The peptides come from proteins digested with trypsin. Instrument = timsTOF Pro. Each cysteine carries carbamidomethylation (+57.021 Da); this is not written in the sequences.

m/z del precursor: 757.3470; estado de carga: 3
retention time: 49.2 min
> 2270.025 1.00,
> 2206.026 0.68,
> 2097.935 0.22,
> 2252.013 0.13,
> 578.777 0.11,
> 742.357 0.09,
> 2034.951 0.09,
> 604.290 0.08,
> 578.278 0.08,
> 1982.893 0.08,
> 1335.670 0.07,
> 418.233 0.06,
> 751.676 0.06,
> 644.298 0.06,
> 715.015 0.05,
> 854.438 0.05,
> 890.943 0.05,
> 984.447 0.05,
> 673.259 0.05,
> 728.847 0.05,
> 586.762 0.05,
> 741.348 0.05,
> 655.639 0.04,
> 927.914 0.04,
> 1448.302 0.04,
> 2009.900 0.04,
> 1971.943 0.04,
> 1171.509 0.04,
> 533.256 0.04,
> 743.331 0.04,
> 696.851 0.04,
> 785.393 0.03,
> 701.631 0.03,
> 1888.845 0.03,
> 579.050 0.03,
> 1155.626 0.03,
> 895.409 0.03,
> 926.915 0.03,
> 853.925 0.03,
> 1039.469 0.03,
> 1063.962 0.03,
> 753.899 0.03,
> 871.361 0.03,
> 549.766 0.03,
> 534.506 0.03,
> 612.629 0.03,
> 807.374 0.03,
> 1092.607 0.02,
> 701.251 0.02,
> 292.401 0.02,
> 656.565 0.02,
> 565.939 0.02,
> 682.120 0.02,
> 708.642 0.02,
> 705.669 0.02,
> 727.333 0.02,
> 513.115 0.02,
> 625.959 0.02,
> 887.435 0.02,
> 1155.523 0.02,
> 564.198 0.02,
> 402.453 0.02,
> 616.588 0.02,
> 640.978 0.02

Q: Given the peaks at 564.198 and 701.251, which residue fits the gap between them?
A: Gap of 137.053 observed, consistent with residue mass 137.059 for histidine (H).

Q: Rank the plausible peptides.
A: TADM[Oxidation]EHLGIMGPM[Oxidation]IHADVGDK 99%

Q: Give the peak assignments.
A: 2270.025: precursor, 2097.935: y19, 578.777: y11^2+ 13C, 604.290: y6, 578.278: y11^2+, 1982.893: y18, 1335.670: y13-CH4SO, 418.233: y4, 751.676: precursor-NH3^3+, 854.438: y8, 984.447: b9, 673.259: a6, 728.847: y14^2+, 586.762: b11^2+, 741.348: y7, 533.256: y5, 696.851: y14-CH4SO^2+, 785.393: y15^2+, 926.915: b17^2+, 853.925: y16^2+, 871.361: b8, 549.766: y10^2+, 701.251: b6, 564.198: b5

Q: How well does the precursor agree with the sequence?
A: The deviation from the calculated m/z of 757.3465 is +0.6 ppm.

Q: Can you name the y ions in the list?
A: y4, y5, y6, y7, y8, y10, y11, y14, y15, y16, y18 and y19.

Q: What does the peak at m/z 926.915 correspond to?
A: m/z 926.915: b17^2+, the first 17 residues (TADMEHLGIMGPMIHAD), charge 2+.